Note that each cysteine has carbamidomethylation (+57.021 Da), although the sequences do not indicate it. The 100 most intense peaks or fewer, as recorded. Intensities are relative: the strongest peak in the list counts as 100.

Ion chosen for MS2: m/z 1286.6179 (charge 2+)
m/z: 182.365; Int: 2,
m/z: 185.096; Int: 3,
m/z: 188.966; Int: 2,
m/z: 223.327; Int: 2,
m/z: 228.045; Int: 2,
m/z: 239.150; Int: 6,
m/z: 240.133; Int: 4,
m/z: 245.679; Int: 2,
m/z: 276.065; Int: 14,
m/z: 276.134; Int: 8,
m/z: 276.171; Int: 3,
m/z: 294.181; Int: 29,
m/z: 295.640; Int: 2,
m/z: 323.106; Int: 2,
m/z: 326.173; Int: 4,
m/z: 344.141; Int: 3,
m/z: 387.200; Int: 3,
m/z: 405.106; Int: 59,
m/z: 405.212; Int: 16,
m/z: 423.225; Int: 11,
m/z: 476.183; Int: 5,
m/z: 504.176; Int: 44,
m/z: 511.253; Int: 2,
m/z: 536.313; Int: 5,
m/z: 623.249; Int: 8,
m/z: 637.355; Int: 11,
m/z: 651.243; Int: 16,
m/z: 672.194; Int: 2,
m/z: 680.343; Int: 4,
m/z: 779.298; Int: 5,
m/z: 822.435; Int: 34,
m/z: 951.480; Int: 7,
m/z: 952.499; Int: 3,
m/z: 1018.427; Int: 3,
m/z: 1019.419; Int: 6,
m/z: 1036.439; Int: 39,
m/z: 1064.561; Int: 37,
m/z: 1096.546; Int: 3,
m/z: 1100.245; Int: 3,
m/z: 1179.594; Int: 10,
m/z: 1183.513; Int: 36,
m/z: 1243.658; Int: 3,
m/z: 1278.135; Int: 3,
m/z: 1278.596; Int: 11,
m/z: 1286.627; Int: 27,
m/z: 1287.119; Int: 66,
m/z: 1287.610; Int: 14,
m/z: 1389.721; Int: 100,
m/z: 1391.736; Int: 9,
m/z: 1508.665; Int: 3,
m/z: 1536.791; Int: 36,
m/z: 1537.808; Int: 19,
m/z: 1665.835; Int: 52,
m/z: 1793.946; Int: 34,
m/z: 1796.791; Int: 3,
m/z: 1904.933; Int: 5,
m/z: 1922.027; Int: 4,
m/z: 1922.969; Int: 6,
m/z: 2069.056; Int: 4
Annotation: 294.181 y2 +FK | 423.225 y3 +E | 536.313 y4 +I | 637.355 y5 +T | 822.435 y7 +GQ | 951.480 y8 +E | 1064.561 y9 +L | 1179.594 y10 +D | 1389.721 y12 +PL | 1536.791 y13 +F | 1665.835 y14 +E | 1793.946 y15 +K | 2069.056 y17 +FQ | 276.065 b2 +CD | 405.106 b3 +E | 504.176 b4 +V | 651.243 b5 +F | 779.298 b6 +Q | 1036.439 b8 +KE | 1183.513 b9 +F | 1508.665 b12 +PLD | 276.171 y2-H2O | 405.212 y3-H2O | 952.499 y16-H2O++ | 1018.427 b8-H2O | 1019.419 b8-NH3 | 476.183 a4 | 623.249 a5 | 276.134 FQ internal | 326.173 PLD internal
Candidates:
- CDEVFQKEFPLDLEGQTIEFK, probability 0.99
PTMs: only the fixed ones | Formula: C116H174N26O38S | Theoretical neutral mass: 2571.2203 Da | Bond coverage: 16 of 20 | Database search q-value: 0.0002 | From protein: Uncharacterized protein (NVIE_013430, A0A060HJX4) | Taxon: Nitrososphaera viennensis | Order not shown by the fragments: C1-D2, P10-L11, G15-Q16, F20-K21

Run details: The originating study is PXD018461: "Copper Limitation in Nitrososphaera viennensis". The sample was obtained from Nitrososphaera viennensis EN76. Experimental condition: strain: EN76; material: cells; treatment: copper limitation (TETA chelator); time: 13 days; extract: TRIzol protein extract. The proteins underwent trypsin digestion. The mass spectrometer was Q Exactive Plus. Fragment peaks have been charge-reduced to 1+ wherever their charge could be determined.